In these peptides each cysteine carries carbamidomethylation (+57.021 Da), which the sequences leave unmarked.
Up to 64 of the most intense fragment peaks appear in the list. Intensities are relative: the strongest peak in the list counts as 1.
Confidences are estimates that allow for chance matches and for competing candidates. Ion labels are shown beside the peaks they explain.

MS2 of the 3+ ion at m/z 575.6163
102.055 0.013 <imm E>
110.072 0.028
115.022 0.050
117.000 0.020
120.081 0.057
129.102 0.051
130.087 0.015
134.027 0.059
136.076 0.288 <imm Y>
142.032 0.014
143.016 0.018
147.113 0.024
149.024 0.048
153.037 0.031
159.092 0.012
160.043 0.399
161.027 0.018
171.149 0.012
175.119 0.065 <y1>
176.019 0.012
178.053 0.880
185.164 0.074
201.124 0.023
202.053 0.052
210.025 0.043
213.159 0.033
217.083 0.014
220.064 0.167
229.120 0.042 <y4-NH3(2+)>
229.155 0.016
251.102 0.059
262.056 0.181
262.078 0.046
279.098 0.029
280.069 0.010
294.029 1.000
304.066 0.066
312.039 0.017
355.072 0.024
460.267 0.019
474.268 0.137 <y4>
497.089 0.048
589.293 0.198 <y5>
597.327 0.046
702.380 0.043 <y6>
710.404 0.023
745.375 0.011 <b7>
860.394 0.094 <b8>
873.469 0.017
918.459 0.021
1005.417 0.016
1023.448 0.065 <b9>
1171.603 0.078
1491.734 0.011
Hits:
  KGTEITDDYLDGLER, 90%
Modified residues: none
Elemental formula: C73H117N19O29
Theoretical neutral mass: 1723.8265 Da
Matched intensity: 20%
Bond coverage: 6 of 14
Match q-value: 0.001
Order not shown by the fragments: K1-D7, G12-E14

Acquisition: Cleaved with trypsin. Instrument of acquisition: Orbitrap Fusion. The peak lists were processed by MaxQuant, which moves fragments of known charge to their 1+ m/z.